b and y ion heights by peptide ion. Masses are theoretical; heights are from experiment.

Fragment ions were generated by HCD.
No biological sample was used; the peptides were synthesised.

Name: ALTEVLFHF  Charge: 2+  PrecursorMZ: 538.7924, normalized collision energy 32
{166.09, 34} "y1"; {185.13, 504} "b2"; {282.15, 14} "y4^2"; {286.18, 122} "b3"; {303.15, 999} "y2"; {331.69, 9} "y5^2"; {396.21, 5} "y6^2"; {415.22, 31} "b4";
{446.73, 41} "y7^2"; {450.21, 420} "y3"; {456.25, 21} "b8^2"; {503.27, 2} "y8^2"; {514.29, 21} "b5"; {563.30, 319} "y4"; {662.37, 433} "y5"; {791.41, 194} "y6";
{892.46, 465} "y7"; {911.50, 3} "b8"; {1005.54, 8} "y8"

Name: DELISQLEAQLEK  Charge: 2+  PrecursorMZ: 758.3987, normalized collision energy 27
{147.11, 44} "y1"; {245.08, 553} "b2"; {276.16, 40} "y2"; {358.16, 689} "b3"; {389.24, 67} "y3"; {471.24, 130} "b4"; {479.76, 8} "y8^2"; {517.30, 49} "y4";
{523.28, 21} "y9^2"; {558.28, 36} "b5"; {579.82, 20} "y10^2"; {588.34, 113} "y5"; {636.36, 33} "y11^2"; {686.34, 27} "b6"; {717.38, 187} "y6"; {799.42, 39} "b7";
{830.46, 221} "y7"; {928.46, 17} "b8"; {958.52, 128} "y8"; {999.50, 14} "b9"; {1045.55, 999} "y9"; {1127.56, 8} "b10"; {1158.64, 255} "y10"; {1240.64, 8} "b11";
{1271.72, 47} "y11"

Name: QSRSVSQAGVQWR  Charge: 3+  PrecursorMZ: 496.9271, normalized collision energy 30
{175.12, 293} "y1"; {216.10, 94} "b2"; {294.67, 75} "y4^2"; {323.17, 81} "b6^2"; {358.70, 86} "y6^2"; {361.20, 161} "y2"; {387.20, 68} "b7^2"; {451.23, 83} "b9^2";
{489.26, 487} "y3"; {558.30, 95} "b5"; {588.33, 165} "y4"; {645.33, 999} "b6"; {645.35, 999} "y5"; {716.38, 570} "y6"; {773.39, 169} "b7"; {844.43, 113} "b8";
{844.44, 113} "y7"; {901.45, 154} "b9"; {931.47, 85} "y8"

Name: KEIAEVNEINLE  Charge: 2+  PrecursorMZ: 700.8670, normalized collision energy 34
{148.06, 491} "y1"; {258.14, 107} "b2"; {261.14, 764} "y2"; {371.23, 223} "b3"; {375.19, 133} "y3"; {392.71, 68} "b7^2"; {442.27, 190} "b4"; {457.23, 289} "b8^2";
{488.27, 28} "y4"; {513.78, 29} "b9^2"; {570.80, 29} "b10^2"; {571.31, 457} "b5"; {627.34, 120} "b11^2"; {670.38, 440} "b6"; {784.42, 312} "b7"; {913.46, 999} "b8";
{1026.55, 351} "b9"; {1140.59, 434} "b10"

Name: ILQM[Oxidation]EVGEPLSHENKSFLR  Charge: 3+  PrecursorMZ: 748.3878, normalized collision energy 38
{175.12, 592} "y1"; {227.18, 170} "b2"; {288.20, 102} "y2"; {355.23, 146} "b3"; {435.27, 61} "y3"; {515.78, 271} "y8^2"; {522.30, 206} "y4"; {559.29, 380} "y9^2";
{650.40, 143} "y5"; {664.36, 999} "y11^2"; {730.38, 83} "b6"; {757.39, 274} "y13^2"; {764.44, 330} "y6"; {806.93, 83} "y14^2"; {893.48, 398} "y7"; {1030.54, 296} "y8";
{1117.57, 372} "y9"; {1230.66, 125} "y10"; {1327.71, 392} "y11"; {1513.78, 140} "y13"